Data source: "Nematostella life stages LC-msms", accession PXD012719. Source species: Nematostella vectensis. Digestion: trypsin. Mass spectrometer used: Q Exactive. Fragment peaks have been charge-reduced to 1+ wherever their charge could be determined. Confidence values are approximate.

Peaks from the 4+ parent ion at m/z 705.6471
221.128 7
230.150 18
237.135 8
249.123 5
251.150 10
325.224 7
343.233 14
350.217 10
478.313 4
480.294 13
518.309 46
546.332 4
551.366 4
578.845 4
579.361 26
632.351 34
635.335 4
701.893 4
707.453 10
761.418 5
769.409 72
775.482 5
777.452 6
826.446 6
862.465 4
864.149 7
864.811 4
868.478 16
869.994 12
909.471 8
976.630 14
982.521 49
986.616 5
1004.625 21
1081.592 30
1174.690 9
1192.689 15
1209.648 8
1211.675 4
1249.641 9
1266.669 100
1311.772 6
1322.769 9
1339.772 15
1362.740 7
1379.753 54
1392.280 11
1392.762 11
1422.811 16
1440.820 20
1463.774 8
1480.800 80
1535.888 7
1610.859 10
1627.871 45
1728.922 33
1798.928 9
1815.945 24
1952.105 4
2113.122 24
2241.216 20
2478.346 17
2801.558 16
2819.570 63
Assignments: 221.128 [internal TF-CO], 230.150 [b2], 237.135 [internal HV], 249.123 [internal TF], 251.150 [internal LH], 325.224 [b3-H2O], 343.233 [b3], 350.217 [internal LHV], 478.313 [internal KLHV], 480.294 [b4], 518.309 [y4], 546.332 [b10²⁺], 551.366 [a5], 579.361 [b5], 632.351 [y5], 707.453 [b6], 769.409 [y6], 777.452 [b14²⁺], 826.446 [y22³⁺], 864.149 [y23³⁺], 868.478 [y7], 869.994 [b16²⁺], 976.630 [a9], 982.521 [y8], 986.616 [b9-H2O], 1004.625 [b9], 1081.592 [y9], 1174.690 [b11-H2O], 1209.648 [y10], 1249.641 [y11-NH3], 1266.669 [y11], 1311.772 [a12], 1339.772 [b12], 1379.753 [y12], 1422.811 [b13-H2O], 1440.820 [b13], 1463.774 [y13-NH3], 1480.800 [y13], 1535.888 [b14-H2O], 1627.871 [y14], 1728.922 [y15], 1798.928 [y16-NH3], 1815.945 [y16], 1952.105 [b18], 2113.122 [y19], 2241.216 [y20], 2819.570 [prec]
Plausible peptides:
1. TKLHVKPSISTFTLGQVNVHNPFVR (confidence 99%)
PTMs: none | Calculated monoisotopic mass: 2818.5606 Da | Precursor error: -0.5 ppm | Cleavages seen: 18 of 24 | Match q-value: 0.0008 | Protein: Vitellogenin (NEMVEDRAFT_v1g205229, A7S177) | Location: 954-978